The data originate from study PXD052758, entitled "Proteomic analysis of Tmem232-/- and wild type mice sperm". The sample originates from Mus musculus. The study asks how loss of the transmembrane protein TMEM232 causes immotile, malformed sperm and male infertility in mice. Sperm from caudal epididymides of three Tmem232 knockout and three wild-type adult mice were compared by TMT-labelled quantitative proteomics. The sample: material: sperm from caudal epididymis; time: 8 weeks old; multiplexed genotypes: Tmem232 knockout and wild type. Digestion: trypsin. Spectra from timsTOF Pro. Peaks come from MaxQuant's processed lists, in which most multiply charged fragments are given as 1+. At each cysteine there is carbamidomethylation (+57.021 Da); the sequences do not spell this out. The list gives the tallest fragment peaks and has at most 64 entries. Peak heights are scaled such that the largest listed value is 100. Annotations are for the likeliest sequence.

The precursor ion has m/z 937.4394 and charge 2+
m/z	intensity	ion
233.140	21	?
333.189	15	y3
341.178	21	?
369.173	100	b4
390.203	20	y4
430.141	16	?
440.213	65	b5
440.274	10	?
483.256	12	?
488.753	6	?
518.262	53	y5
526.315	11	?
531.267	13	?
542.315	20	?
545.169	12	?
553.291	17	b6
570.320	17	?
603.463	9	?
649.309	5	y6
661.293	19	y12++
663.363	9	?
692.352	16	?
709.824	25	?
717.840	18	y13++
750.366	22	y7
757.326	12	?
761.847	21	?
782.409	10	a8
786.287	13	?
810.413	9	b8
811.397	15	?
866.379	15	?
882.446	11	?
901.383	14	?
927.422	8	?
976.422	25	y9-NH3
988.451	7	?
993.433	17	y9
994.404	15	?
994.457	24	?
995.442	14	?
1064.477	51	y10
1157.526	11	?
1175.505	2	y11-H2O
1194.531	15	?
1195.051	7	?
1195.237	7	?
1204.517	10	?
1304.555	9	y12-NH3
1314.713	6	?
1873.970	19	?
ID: (-17.03)-QGTVALQEAQDTMQGTGR
Confidence: 0.99
Modified residues: cyclisation to pyroglutamate on the N-terminus | Formula: C75H124N24O30S | Calculated mass: 1872.8636 Da | Mass error: +0.4 ppm | Intensity explained: 50% | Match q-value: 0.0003